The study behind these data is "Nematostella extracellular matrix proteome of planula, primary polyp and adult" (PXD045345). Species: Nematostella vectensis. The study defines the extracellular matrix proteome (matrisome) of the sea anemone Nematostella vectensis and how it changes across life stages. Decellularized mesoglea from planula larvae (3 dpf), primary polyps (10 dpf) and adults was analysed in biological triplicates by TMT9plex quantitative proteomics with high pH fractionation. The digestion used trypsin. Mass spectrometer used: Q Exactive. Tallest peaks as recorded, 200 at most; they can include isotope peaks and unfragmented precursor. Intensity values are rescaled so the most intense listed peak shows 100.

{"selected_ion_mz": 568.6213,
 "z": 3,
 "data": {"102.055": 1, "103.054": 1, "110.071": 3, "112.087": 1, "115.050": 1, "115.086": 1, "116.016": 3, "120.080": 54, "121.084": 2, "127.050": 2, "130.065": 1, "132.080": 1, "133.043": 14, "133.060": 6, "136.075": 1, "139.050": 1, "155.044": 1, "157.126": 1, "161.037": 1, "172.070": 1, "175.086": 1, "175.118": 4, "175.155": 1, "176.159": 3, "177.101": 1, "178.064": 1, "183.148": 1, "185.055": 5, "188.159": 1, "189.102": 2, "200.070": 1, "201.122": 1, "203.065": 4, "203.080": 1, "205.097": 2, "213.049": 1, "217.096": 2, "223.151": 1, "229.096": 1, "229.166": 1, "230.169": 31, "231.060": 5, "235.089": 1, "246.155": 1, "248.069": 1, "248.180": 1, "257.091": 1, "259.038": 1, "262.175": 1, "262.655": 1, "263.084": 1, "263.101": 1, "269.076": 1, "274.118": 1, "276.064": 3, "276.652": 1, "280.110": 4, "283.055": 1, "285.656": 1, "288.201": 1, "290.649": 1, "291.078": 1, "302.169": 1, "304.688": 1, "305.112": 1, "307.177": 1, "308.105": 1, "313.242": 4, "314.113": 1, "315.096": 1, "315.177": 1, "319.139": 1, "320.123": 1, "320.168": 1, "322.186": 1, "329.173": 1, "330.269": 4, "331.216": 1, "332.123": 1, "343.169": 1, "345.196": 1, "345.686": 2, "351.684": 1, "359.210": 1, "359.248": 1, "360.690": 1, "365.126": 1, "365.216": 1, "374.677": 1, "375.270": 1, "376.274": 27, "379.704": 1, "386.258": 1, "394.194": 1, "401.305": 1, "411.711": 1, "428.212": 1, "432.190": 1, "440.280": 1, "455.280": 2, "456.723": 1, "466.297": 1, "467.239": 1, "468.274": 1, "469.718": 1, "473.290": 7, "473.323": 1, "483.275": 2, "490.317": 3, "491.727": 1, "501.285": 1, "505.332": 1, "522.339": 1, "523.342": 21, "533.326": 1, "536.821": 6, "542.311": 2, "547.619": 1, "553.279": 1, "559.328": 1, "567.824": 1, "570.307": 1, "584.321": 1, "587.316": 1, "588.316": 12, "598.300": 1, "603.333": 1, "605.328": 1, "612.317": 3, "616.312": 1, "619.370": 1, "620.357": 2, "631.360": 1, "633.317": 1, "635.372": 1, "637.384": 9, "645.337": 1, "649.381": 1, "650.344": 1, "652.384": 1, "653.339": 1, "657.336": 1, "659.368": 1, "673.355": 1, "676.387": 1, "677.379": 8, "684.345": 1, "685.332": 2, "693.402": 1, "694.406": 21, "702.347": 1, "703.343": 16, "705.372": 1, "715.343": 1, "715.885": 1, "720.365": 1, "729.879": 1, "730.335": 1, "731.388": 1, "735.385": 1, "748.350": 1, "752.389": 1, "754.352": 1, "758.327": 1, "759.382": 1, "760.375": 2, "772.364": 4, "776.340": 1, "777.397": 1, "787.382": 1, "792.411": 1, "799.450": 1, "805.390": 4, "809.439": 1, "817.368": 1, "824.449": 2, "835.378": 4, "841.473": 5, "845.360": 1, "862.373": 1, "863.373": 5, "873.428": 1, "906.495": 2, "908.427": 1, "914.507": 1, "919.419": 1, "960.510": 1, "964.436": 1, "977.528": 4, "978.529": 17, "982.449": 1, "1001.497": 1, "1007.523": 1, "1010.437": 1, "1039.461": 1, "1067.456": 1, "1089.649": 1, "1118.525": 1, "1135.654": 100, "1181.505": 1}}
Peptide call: DDK(+229.16)DC(+57.02)FGNFK(+229.16)
ID confidence: high, 99%
Lower-ranked matches: none close
Chemical formula: C69[13C]8H116N16[15N]2O23S
Monoisotopic mass: 1702.8391 Da
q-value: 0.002
Protein: WAP domain-containing protein (NEMVEDRAFT_v1g113727, A7SCV5)
Precursor neutral mass: 1702.842 Da
Order taken from the database: none
Labelled peaks: 120.080 (Imm-F) | 121.084 (Imm-F isotope) | 133.043 (Imm-C(cam)) | 172.070 (int. GN) | 177.101 (int. FG-CO) | 203.065 (a2) | 205.097 (int. FG) | 213.049 (b2-H2O) | 230.169 (whole tag) | 231.060 (b2) | 248.069 (int. DC(+57.02)-CO) | 262.175 (y2(2+)) | 276.064 (int. DC(+57.02)) | 280.110 (int. C(+57.02)F-CO) | 285.656 (b3-H2O(2+)) | 308.105 (int. C(+57.02)F) | 319.139 (int. FGN) | 343.169 (b4-H2O(2+)) | 359.248 (y1-NH3) | 365.126 (int. C(+57.02)FG) | 376.274 (y1) | 432.190 (b5(2+)) | 473.290 (int. DK(+229.16)) | 505.332 (y2-H2O) | 523.342 (y2) | 570.307 (b3-H2O) | 588.316 (b3) | 619.370 (y3-H2O) | 620.357 (y3-NH3) | 633.317 (int. K(+229.16)DC(+57.02)) | 637.384 (y3) | 677.379 (y4-NH3) | 685.332 (b4-H2O) | 694.406 (y4) | 703.343 (b4) | 748.350 (int. DK(+229.16)DC(+57.02)) | 824.449 (y5-NH3) | 835.378 (a5) | 841.473 (y5) | 845.360 (b5-H2O) | 863.373 (b5) | 982.449 (a6) | 1001.497 (y6) | 1010.437 (b6) | 1039.461 (a7) | 1067.456 (b7) | 1181.505 (b8)